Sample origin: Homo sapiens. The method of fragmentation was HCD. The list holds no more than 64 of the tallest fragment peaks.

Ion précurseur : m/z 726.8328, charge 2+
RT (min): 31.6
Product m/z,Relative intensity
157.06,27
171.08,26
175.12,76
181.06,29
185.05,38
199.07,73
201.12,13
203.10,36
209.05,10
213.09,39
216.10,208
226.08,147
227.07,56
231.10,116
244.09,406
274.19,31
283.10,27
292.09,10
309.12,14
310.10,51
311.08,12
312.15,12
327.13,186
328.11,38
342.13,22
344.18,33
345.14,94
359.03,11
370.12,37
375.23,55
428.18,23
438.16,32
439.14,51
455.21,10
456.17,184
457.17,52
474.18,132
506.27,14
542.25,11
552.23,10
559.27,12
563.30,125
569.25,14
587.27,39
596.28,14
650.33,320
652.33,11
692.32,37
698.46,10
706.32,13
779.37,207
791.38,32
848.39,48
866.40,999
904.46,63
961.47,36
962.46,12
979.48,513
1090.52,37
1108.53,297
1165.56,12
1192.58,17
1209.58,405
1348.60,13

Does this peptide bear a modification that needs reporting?
No, nothing to report.

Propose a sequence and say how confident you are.
NETEISESGMTVR [99%]

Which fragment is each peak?
175.12 y1; 274.19 y2; 375.23 y3; 506.27 y4; 563.30 y5; 650.33 y6; 779.37 y7; 866.40 y8; 979.48 y9; 1108.53 y10; 1209.58 y11; 244.09 b2; 345.14 b3; 474.18 b4; 587.27 b5; 848.39 y8-H2O; 961.47 y9-H2O; 962.46 y9-NH3; 1090.52 y10-H2O; 596.28 y11-H2O^2; 226.08 b2-H2O; 227.07 b2-NH3; 327.13 b3-H2O; 328.11 b3-NH3; 456.17 b4-H2O; 569.25 b5-H2O; 216.10 a2; 559.27 a5; 201.12 IS internal; 203.10 ET-CO internal; 213.09 ET-H2O internal; 231.10 ET internal; 344.18 TEI internal

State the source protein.
Centrosomal protein of 170 kDa (CEP170, Q5SW79), residues 614 to 626.

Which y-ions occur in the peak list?
y1, y2, y3, y4, y5, y6, y7, y8, y9, y10 and y11.

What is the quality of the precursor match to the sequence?
Theoretical m/z 726.8354; mass error -3.6 ppm.

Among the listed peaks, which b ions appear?
b2, b3, b4 and b5.